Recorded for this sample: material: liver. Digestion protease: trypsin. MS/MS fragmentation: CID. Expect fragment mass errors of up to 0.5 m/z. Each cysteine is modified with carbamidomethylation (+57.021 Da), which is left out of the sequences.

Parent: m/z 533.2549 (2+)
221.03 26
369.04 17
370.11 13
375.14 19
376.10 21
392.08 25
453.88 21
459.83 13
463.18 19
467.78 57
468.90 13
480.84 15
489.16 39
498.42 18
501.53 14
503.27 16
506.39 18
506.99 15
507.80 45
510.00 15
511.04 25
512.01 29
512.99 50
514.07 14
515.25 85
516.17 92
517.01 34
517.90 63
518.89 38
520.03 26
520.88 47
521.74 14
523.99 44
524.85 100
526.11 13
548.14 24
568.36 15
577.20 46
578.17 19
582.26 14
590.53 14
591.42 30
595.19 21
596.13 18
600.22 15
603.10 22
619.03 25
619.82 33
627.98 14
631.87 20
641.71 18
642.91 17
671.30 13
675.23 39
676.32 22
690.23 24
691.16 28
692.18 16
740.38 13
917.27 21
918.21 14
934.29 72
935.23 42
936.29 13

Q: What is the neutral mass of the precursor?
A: It is 1064.495 Da, since (m/z − 1.00728) × 2 gives that value.

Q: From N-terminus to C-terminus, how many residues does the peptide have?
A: The peptide has 9 residues.

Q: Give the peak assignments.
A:
| m/z | ion |
|---|---|
| 375.14 | y3 |
| 376.10 | b3 |
| 463.18 | b4 |
| 489.16 | y4 |
| 523.99 | precursor-H2O++ |
| 577.20 | b5 |
| 578.17 | b5 13C |
| 603.10 | y5 |
| 690.23 | y6 |
| 691.16 | b6 |
| 692.18 | b6 13C |
| 917.27 | b8-NH3 |
| 918.21 | b8-NH3 13C |
| 934.29 | b8 |
| 935.23 | b8 13C |

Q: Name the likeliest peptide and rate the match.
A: LDFSNNGWL [confident, 99%]

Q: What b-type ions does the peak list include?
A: b3, b4, b5, b6 and b8.

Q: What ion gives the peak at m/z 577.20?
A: You are looking at b5 at m/z 577.20, which corresponds to the first 5 residues (LDFSN), charge 1+.

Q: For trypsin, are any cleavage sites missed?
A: It has none.